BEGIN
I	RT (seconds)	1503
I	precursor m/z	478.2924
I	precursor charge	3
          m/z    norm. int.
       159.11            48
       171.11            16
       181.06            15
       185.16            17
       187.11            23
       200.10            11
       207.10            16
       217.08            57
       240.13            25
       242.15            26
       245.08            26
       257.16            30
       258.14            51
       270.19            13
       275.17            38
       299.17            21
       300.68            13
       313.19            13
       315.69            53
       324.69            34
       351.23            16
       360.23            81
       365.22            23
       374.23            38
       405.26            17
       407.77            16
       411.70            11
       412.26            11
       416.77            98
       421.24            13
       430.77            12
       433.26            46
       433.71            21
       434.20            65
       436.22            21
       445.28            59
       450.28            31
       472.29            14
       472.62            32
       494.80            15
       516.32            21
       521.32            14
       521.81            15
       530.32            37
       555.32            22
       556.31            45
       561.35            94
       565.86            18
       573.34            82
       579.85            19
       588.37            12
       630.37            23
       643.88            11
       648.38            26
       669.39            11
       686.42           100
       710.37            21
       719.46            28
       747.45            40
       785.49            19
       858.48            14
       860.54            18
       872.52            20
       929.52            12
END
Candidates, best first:
#1 RIYKSVLQAVQK, probability 0.50
#2 RIYKSVIQAVQK, probability 0.50
The I/L forms fit the peaks equally well.
Interpreted peaks under the best match:
275.17 → y2
445.28 → y4
573.34 → y5
686.42 → y6
785.49 → y7
872.52 → y8
270.19 → b2
433.26 → b3
561.35 → b4
648.38 → b5
324.69 → b5 2+
747.45 → b6
860.54 → b7
430.77 → b7 2+
494.80 → b8 2+
530.32 → b9 2+
579.85 → b10 2+
643.88 → b11 2+
257.16 → y2-H2O
258.14 → y2-NH3
556.31 → y5-NH3
669.39 → y6-NH3
630.37 → b5-H2O
315.69 → b5-H2O 2+
365.22 → b6-H2O 2+
521.32 → b9-H2O 2+
405.26 → a3
719.46 → a6
472.29 → precursor-H2O 3+
472.62 → precursor-NH3 3+
159.11 → internal-SV-CO
171.11 → internal-AV
187.11 → internal-SV
200.10 → internal-QA
242.15 → internal-LQ
299.17 → internal-QAV
313.19 → internal-LQA
412.26 → internal-VLQA
521.81 → b9-H2O 2+ isotope

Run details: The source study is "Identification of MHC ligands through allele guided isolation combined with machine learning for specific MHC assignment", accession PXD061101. The sample originates from Homo sapiens. The sample: strain: LP-1; material: cell line MHC class I immunopeptides; extract: sequential acetonitrile elution (mix). Digestion: none; peptides measured without protease treatment. The measurements used Q Exactive as the mass spectrometer and HCD for fragmentation.